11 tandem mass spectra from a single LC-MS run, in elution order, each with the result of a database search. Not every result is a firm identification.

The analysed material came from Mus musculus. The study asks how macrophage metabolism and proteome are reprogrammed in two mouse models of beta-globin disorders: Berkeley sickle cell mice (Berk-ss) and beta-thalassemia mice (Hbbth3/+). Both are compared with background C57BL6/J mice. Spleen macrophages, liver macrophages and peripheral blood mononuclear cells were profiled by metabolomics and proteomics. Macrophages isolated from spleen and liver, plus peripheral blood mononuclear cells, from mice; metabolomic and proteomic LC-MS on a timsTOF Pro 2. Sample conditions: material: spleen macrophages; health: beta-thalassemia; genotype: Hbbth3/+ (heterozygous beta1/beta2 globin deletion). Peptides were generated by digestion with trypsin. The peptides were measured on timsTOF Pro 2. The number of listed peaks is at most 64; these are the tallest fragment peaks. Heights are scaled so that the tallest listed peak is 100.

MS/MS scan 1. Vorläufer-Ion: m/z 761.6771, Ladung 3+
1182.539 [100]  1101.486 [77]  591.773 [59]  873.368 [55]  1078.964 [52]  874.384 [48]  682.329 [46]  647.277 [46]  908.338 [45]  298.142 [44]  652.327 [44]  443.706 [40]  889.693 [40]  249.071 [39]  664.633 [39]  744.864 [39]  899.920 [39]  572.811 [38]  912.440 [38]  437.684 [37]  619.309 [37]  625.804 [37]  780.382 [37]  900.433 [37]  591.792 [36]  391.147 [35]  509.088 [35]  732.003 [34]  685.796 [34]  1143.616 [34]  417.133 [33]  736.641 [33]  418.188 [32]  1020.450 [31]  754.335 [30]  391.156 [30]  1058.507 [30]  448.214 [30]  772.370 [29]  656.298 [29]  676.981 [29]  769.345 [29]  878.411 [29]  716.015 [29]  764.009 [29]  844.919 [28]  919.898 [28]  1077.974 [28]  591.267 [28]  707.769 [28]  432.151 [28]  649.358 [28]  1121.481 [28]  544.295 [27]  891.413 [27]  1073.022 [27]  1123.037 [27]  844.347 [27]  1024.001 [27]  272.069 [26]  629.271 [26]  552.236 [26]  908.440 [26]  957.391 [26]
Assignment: KSC[Carbamidomethyl]AAEPEVEPEAHEGDGDKK
Confidence in the match: 90%
Assigned peaks:
  298.142 AEP internal
  591.267 b11-NH3²⁺
  591.773 y11²⁺
  619.309 y6
  629.271 b6-H2O
  647.277 b6
  656.298 y12²⁺
  873.368 b8
  874.384 y16-H2O²⁺
  1077.974 y20²⁺
  1101.486 b10
  1182.539 y11

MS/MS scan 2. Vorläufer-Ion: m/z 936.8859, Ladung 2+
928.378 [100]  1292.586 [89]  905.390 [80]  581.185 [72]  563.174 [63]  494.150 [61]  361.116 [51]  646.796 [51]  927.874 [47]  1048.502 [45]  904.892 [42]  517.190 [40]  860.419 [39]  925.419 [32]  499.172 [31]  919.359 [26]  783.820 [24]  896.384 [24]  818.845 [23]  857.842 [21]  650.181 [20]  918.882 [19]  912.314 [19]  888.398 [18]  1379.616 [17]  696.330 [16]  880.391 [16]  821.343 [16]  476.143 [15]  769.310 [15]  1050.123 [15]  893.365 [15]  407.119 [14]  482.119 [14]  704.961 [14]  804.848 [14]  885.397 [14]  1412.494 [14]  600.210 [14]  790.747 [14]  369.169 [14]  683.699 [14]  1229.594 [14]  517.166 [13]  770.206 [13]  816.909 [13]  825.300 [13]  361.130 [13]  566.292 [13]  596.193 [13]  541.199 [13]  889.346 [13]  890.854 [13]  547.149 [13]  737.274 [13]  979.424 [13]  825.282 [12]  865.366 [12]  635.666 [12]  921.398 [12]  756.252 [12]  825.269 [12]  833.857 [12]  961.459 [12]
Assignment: SGSM[Oxidation]DSPM[Oxidation]STENNSQLR
Confidence in the match: 90%
Assigned peaks:
  361.116 b4-H2O
  407.119 GSM[Oxidation]D internal
  476.143 b5-H2O
  494.150 b5
  517.190 b6-CH4SO
  563.174 b6-H2O
  581.185 b6
  646.796 y11²⁺
  821.343 y14²⁺
  825.269 b8
  860.419 y7
  893.365 y16²⁺
  904.892 p-CH4SO²⁺
  905.390 p-CH4SO²⁺ isotope
  912.314 b9
  927.874 p-H2O²⁺
  928.378 p-NH3²⁺
  961.459 y8
  1048.502 y9
  1292.586 y11
  1379.616 y12

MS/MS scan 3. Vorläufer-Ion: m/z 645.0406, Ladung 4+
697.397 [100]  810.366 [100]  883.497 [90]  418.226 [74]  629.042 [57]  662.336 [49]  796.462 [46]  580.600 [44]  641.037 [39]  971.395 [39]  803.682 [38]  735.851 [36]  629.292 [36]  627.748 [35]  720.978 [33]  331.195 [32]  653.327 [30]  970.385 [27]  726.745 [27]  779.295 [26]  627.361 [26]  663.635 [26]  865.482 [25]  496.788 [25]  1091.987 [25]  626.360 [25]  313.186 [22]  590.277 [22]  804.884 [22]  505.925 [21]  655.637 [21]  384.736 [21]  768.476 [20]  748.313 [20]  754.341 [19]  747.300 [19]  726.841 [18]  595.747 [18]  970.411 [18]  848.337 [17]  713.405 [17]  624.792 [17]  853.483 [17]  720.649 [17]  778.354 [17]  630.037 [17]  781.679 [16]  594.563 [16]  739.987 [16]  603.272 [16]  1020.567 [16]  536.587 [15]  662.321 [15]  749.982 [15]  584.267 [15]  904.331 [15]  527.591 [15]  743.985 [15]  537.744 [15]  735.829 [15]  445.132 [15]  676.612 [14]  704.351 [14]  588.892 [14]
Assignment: AVGRLEAVSHTSDM[Oxidation]HC[Carbamidomethyl]GYGDSPSK
Confidence in the match: 99%
Assigned peaks:
  313.186 y3-H2O
  331.195 y3
  418.226 y4
  445.132 M[Oxidation]HC[Carbamidomethyl] internal
  536.587 b15³⁺
  590.277 y6
  594.563 y16³⁺
  595.747 y11-CH4SO²⁺
  626.360 b6
  627.748 y11²⁺
  629.042 p-CH4SO⁴⁺
  629.292 p-CH4SO⁴⁺ isotope
  653.327 b13-H2O²⁺
  662.336 b13²⁺
  697.397 b7
  720.649 b20³⁺
  720.978 b20³⁺ isotope
  726.841 b14-H2O²⁺
  735.851 b14²⁺
  747.300 y14-CH4SO²⁺
  779.295 y14²⁺
  796.462 b8
  810.366 y8
  865.482 b9-H2O
  883.497 b9
  970.385 y9
  1020.567 b10

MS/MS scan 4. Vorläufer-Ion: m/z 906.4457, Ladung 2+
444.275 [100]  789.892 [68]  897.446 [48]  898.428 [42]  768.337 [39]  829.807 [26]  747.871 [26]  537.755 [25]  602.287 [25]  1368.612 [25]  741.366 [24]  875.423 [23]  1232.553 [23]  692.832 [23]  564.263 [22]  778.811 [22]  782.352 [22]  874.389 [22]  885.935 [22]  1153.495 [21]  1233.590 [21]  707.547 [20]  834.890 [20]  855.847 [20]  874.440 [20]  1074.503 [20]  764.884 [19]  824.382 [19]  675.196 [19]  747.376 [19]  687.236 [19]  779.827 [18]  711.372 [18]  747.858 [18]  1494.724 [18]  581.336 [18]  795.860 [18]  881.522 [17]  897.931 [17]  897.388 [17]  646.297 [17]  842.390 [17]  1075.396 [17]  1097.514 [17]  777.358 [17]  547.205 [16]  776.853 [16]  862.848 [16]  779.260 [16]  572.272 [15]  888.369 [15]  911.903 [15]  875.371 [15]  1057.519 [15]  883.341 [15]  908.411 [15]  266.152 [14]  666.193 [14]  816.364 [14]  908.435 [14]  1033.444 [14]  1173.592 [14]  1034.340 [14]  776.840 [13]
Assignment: RGEVYTC[Carbamidomethyl]HVEHPSLK
Confidence in the match: 60%
Assigned peaks:
  444.275 y4
  581.336 y5
  768.337 b13-NH3²⁺
  776.853 b13²⁺
  777.358 b13²⁺ isotope
  824.382 b14-H2O²⁺
  897.446 p-H2O²⁺
  897.931 p-NH3²⁺
  1368.612 b11

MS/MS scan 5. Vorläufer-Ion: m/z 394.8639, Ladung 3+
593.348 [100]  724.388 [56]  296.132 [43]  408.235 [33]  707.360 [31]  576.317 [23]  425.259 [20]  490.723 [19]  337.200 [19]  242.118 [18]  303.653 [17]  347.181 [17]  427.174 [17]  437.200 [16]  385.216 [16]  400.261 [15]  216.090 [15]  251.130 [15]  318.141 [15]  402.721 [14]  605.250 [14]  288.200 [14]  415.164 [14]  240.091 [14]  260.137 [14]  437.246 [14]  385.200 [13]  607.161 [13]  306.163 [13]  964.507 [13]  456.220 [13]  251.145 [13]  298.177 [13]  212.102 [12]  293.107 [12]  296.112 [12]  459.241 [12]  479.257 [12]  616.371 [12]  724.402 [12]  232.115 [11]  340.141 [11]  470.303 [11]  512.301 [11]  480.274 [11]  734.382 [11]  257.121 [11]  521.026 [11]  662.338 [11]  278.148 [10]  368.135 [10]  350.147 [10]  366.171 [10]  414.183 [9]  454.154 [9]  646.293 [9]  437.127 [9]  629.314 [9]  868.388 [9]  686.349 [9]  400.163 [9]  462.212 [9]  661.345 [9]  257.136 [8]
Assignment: YSAHMPAHLR
Confidence in the match: 90%
Assigned peaks:
  288.200 y2
  340.141 AHM internal
  408.235 y3-NH3
  425.259 y3
  427.174 SAHM internal
  576.317 y5-NH3
  593.348 y5
  707.360 y6-NH3
  724.388 y6

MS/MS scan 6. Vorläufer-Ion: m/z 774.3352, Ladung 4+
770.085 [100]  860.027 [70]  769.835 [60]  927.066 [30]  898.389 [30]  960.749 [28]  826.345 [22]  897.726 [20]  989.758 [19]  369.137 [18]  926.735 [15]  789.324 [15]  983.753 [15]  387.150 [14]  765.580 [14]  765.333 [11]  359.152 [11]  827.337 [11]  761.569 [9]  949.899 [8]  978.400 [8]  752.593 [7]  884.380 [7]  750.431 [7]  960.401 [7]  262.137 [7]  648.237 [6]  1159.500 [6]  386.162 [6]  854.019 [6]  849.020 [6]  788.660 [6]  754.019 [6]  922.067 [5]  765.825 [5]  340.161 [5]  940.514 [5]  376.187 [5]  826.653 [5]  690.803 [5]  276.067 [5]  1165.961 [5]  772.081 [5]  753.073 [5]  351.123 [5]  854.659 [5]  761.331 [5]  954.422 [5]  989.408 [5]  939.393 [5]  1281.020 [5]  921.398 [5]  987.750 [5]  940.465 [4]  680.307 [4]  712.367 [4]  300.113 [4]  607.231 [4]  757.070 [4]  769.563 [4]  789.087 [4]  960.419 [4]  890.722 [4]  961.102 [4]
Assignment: QSTSLTLTC[Carbamidomethyl]DRDC[Carbamidomethyl]SREDTQETSFNDK
Confidence in the match: 90%
Assigned peaks:
  262.137 y2
  276.067 C[Carbamidomethyl]D internal
  300.113 b3-NH3
  359.152 y3-NH3
  376.187 y3
  386.162 b4-H2O
  387.150 b4-NH3
  761.331 b13-NH3²⁺
  769.835 b13²⁺
  770.085 p-NH3⁴⁺
  788.660 y19³⁺
  826.345 y20³⁺
  860.027 y21³⁺
  897.726 y22³⁺
  926.735 y23³⁺
  927.066 y23³⁺ isotope
  960.419 y24³⁺
  1281.020 y21-NH3²⁺

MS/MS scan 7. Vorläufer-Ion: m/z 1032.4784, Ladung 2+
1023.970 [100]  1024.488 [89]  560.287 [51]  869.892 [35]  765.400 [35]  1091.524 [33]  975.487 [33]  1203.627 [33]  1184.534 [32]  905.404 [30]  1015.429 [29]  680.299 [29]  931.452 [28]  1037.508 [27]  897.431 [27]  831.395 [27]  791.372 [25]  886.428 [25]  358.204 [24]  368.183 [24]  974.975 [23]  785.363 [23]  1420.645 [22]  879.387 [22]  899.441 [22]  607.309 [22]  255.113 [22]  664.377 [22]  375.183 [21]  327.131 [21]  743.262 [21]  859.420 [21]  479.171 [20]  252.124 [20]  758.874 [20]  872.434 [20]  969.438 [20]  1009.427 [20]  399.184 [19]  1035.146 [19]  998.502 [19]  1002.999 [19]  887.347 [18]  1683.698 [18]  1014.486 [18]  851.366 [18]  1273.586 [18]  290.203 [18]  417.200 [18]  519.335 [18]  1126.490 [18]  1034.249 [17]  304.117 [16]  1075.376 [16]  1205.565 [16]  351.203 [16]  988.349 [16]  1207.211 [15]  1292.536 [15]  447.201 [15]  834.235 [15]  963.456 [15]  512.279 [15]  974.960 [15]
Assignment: DSTVLQNTDGKNTEEWAR
Confidence in the match: 90%
Assigned peaks:
  304.117 b3
  791.372 y6
  831.395 y14²⁺
  859.420 b8
  872.434 y15-NH3²⁺
  905.404 y7
  931.452 y16²⁺
  974.975 y17²⁺
  1023.970 p-NH3²⁺
  1205.565 y10
  1273.586 b12
  1420.645 y12

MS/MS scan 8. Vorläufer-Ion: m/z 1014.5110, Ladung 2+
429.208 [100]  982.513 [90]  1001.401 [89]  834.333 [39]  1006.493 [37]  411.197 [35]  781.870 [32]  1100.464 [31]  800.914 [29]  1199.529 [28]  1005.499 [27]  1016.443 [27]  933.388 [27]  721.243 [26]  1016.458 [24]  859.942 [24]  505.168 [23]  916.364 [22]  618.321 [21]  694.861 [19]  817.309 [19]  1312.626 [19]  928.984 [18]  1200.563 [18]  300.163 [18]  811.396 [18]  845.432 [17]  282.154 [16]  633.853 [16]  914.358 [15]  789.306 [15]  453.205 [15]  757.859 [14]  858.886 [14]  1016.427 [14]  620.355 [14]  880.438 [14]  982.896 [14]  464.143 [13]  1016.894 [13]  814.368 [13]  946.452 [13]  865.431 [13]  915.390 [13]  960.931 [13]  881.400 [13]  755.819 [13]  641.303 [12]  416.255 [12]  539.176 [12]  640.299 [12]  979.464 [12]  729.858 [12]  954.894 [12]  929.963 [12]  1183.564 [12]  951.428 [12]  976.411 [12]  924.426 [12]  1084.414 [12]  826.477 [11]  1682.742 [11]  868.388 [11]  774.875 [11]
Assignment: GNKEPNPM[Oxidation]VQLSVQDVTR
Confidence in the match: 90%
Assigned peaks:
  282.154 b3-H2O
  300.163 b3
  411.197 b4-H2O
  429.208 b4
  618.321 y5
  640.299 b6
  694.861 y12²⁺
  928.984 y16²⁺
  982.513 p-CH4SO²⁺
  1005.499 p-H2O²⁺

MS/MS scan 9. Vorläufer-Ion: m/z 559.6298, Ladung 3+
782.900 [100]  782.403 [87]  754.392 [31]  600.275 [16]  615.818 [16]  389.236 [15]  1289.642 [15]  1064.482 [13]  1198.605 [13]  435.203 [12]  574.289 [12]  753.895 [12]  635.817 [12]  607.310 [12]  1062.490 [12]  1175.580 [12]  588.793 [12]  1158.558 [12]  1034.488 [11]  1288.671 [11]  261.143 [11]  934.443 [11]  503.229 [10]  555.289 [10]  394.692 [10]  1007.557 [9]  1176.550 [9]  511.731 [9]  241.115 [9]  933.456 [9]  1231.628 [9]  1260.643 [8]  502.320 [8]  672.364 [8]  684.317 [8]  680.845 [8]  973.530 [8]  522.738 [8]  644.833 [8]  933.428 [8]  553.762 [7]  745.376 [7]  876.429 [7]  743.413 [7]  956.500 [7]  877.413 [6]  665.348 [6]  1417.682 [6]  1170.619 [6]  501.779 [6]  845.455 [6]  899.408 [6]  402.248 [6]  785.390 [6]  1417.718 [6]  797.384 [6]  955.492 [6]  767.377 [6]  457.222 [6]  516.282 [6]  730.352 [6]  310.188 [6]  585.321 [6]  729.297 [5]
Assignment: IGYLNDRVDELLEK
Confidence in the match: 99%
Assigned peaks:
  389.236 y3
  502.320 y4
  607.310 y10-NH3²⁺
  615.818 y10²⁺
  635.817 b11-H2O²⁺
  644.833 b11²⁺
  672.364 y11²⁺
  745.376 y12-NH3²⁺
  753.895 y12²⁺
  782.403 y13²⁺
  782.900 y13²⁺ isotope
  845.455 y7
  1158.558 b10-NH3
  1175.580 b10
  1288.671 b11

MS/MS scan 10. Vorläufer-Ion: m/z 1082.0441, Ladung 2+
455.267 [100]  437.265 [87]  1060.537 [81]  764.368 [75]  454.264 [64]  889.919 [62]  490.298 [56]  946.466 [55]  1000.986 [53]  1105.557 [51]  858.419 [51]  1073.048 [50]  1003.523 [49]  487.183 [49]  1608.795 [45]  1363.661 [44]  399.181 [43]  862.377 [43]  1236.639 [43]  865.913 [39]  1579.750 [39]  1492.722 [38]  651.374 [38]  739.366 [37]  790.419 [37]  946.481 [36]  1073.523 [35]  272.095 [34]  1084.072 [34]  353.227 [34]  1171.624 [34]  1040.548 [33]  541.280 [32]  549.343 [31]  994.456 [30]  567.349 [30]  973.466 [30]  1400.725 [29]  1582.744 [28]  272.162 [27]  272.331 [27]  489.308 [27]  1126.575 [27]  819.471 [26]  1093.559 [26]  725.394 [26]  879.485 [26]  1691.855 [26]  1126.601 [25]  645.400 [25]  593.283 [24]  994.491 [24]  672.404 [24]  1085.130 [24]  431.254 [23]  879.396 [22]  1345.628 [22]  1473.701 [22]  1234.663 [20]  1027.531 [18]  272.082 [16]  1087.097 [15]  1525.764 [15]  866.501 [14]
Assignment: GTLLSLSEQELLDC[Carbamidomethyl]DKVDK
Confidence in the match: 90%
Assigned peaks:
  272.162 b3
  454.264 b5-H2O
  489.308 y4
  567.349 b6-H2O
  672.404 b7
  764.368 y6
  862.377 y7-NH3
  879.396 y7
  889.919 y15²⁺
  946.466 y16²⁺
  994.491 y17-NH3²⁺
  1040.548 b10-H2O
  1073.048 p-H2O²⁺
  1073.523 p-NH3²⁺
  1105.557 y9
  1171.624 b11
  1345.628 y11-NH3
  1473.701 y12-H2O
  1691.855 y14

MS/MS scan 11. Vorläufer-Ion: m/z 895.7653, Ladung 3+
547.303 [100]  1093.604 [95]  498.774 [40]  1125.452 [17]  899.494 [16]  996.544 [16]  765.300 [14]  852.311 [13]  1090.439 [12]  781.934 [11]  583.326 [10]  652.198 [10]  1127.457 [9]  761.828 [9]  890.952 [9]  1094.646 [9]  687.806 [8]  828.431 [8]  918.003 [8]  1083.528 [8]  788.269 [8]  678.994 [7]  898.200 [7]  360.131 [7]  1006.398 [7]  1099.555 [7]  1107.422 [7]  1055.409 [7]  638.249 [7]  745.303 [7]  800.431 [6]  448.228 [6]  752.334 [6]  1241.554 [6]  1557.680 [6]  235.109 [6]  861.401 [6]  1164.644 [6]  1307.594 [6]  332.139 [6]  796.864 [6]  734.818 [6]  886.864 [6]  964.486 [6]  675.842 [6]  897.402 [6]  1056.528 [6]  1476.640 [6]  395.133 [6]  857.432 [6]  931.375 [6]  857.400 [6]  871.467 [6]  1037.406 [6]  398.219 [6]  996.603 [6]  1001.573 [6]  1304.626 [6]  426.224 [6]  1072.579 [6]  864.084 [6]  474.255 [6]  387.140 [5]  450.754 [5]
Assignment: DFC[Carbamidomethyl]NDLSTTAPLWAPPPVTAPGTTR
Confidence in the match: 90%
Assigned peaks:
  235.109 a2
  395.133 a3
  498.774 y10²⁺
  547.303 y11²⁺
  652.198 b5
  765.300 b6
  852.311 b7
  857.432 y24³⁺
  899.494 y9
  996.544 y10
  1037.406 b9-NH3
  1093.604 y11
  1107.422 b10-H2O
  1125.452 b10
  1164.644 y12